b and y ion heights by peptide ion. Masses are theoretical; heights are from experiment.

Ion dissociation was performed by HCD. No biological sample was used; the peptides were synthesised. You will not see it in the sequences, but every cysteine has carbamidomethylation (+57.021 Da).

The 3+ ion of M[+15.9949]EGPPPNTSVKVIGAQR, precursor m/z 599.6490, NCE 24
m/z: 732.420 | relInt: 1000 | assignment: y14²⁺,
m/z: 760.931 | relInt: 1000 | assignment: y15²⁺,
m/z: 277.085 | relInt: 440 | assignment: b2,
m/z: 683.894 | relInt: 310 | assignment: y13²⁺,
m/z: 334.107 | relInt: 240 | assignment: b3,
m/z: 825.452 | relInt: 110 | assignment: y16²⁺,
m/z: 635.367 | relInt: 100 | assignment: y12²⁺,
m/z: 431.236 | relInt: 80 | assignment: y4,
m/z: 544.320 | relInt: 60 | assignment: y5,
m/z: 643.389 | relInt: 50 | assignment: y6,
m/z: 216.122 | relInt: 30 | assignment: y4²⁺,
m/z: 627.313 | relInt: 30 | assignment: b12²⁺,
m/z: 771.484 | relInt: 30 | assignment: y7,
m/z: 175.119 | relInt: 20 | assignment: y1,
m/z: 386.245 | relInt: 20 | assignment: y7²⁺,
m/z: 1366.780 | relInt: 20 | assignment: y13,
m/z: 479.296 | relInt: 10 | assignment: y9²⁺,
m/z: 529.819 | relInt: 10 | assignment: y10²⁺,
m/z: 586.841 | relInt: 10 | assignment: y11²⁺,
m/z: 1269.727 | relInt: 10 | assignment: y12

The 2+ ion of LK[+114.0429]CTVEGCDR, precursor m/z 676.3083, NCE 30
m/z: 996.387 | relInt: 1000 | assignment: y8,
m/z: 619.766 | relInt: 290 | assignment: y9²⁺,
m/z: 836.357 | relInt: 280 | assignment: y7,
m/z: 636.241 | relInt: 220 | assignment: y5,
m/z: 507.198 | relInt: 160 | assignment: y4,
m/z: 735.309 | relInt: 140 | assignment: y6,
m/z: 356.229 | relInt: 130 | assignment: b2,
m/z: 516.260 | relInt: 70 | assignment: b3,
m/z: 175.119 | relInt: 50 | assignment: y1,
m/z: 716.376 | relInt: 40 | assignment: b5,
m/z: 617.308 | relInt: 30 | assignment: b4,
m/z: 845.419 | relInt: 30 | assignment: b6,
m/z: 1238.525 | relInt: 20 | assignment: y9,
m/z: 290.146 | relInt: 10 | assignment: y2,
m/z: 450.177 | relInt: 10 | assignment: y3

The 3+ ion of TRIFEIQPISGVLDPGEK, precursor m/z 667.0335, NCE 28
m/z: 888.494 | relInt: 1000 | assignment: b7,
m/z: 901.463 | relInt: 760 | assignment: y9,
m/z: 430.230 | relInt: 680 | assignment: y4,
m/z: 647.351 | relInt: 390 | assignment: b5,
m/z: 760.435 | relInt: 360 | assignment: b6,
m/z: 1111.599 | relInt: 310 | assignment: y11,
m/z: 556.303 | relInt: 240 | assignment: y11²⁺,
m/z: 814.430 | relInt: 240 | assignment: y8,
m/z: 658.341 | relInt: 210 | assignment: y6,
m/z: 444.751 | relInt: 140 | assignment: b7²⁺,
m/z: 493.277 | relInt: 140 | assignment: b8²⁺,
m/z: 380.721 | relInt: 100 | assignment: b6²⁺,
m/z: 545.257 | relInt: 80 | assignment: y5,
m/z: 1014.547 | relInt: 70 | assignment: y10,
m/z: 518.309 | relInt: 50 | assignment: b4,
m/z: 1098.631 | relInt: 50 | assignment: b9,
m/z: 324.179 | relInt: 40 | assignment: b5²⁺,
m/z: 757.409 | relInt: 40 | assignment: y7,
m/z: 871.472 | relInt: 40 | assignment: y16²⁺,
m/z: 147.113 | relInt: 30 | assignment: y1,
m/z: 1242.684 | relInt: 30 | assignment: b11,
m/z: 451.235 | relInt: 10 | assignment: y9²⁺,
m/z: 593.335 | relInt: 10 | assignment: b10²⁺

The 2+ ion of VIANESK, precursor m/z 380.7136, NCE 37
m/z: 147.113 | relInt: 1000 | assignment: y1,
m/z: 234.145 | relInt: 810 | assignment: y2,
m/z: 548.267 | relInt: 490 | assignment: y5,
m/z: 363.187 | relInt: 180 | assignment: y3,
m/z: 477.230 | relInt: 150 | assignment: y4,
m/z: 213.160 | relInt: 100 | assignment: b2,
m/z: 661.352 | relInt: 100 | assignment: y6

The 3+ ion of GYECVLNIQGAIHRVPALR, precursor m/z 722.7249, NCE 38
m/z: 779.470 | relInt: 1000 | assignment: y14²⁺,
m/z: 722.928 | relInt: 830 | assignment: y13²⁺,
m/z: 175.119 | relInt: 480 | assignment: y1,
m/z: 829.005 | relInt: 430 | assignment: y15²⁺,
m/z: 909.020 | relInt: 400 | assignment: y16²⁺,
m/z: 221.092 | relInt: 350 | assignment: b2,
m/z: 665.907 | relInt: 330 | assignment: y12²⁺,
m/z: 609.365 | relInt: 300 | assignment: y11²⁺,
m/z: 973.541 | relInt: 210 | assignment: y17²⁺,
m/z: 456.293 | relInt: 200 | assignment: y4,
m/z: 545.336 | relInt: 180 | assignment: y10²⁺,
m/z: 555.361 | relInt: 140 | assignment: y5,
m/z: 350.135 | relInt: 110 | assignment: b3,
m/z: 288.203 | relInt: 100 | assignment: y2,
m/z: 424.764 | relInt: 50 | assignment: y7²⁺,
m/z: 481.306 | relInt: 50 | assignment: y8²⁺,
m/z: 510.165 | relInt: 20 | assignment: b4

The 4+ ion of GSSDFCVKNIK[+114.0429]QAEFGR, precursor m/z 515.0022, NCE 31
m/z: 579.289 | relInt: 1000 | assignment: y5,
m/z: 707.347 | relInt: 810 | assignment: y6,
m/z: 508.251 | relInt: 660 | assignment: y4,
m/z: 379.209 | relInt: 600 | assignment: y3,
m/z: 782.407 | relInt: 460 | assignment: y12²⁺,
m/z: 145.061 | relInt: 400 | assignment: b2,
m/z: 652.857 | relInt: 380 | assignment: y10²⁺,
m/z: 702.391 | relInt: 330 | assignment: y11²⁺,
m/z: 570.963 | relInt: 210 | assignment: y13³⁺,
m/z: 855.941 | relInt: 210 | assignment: y13²⁺,
m/z: 232.140 | relInt: 170 | assignment: y2,
m/z: 475.246 | relInt: 170 | assignment: y7²⁺,
m/z: 638.316 | relInt: 160 | assignment: y15³⁺,
m/z: 949.485 | relInt: 130 | assignment: y7,
m/z: 175.119 | relInt: 100 | assignment: y1,
m/z: 521.940 | relInt: 70 | assignment: y12³⁺,
m/z: 531.788 | relInt: 70 | assignment: y8²⁺,
m/z: 354.177 | relInt: 60 | assignment: y6²⁺,
m/z: 588.810 | relInt: 50 | assignment: y9²⁺,
m/z: 1176.612 | relInt: 50 | assignment: y9,
m/z: 190.108 | relInt: 30 | assignment: y3²⁺,
m/z: 667.327 | relInt: 30 | assignment: y16³⁺,
m/z: 913.454 | relInt: 30 | assignment: y14²⁺,
m/z: 1062.569 | relInt: 20 | assignment: y8,
m/z: 317.167 | relInt: 10 | assignment: y7³⁺,
m/z: 450.887 | relInt: 10 | assignment: b11³⁺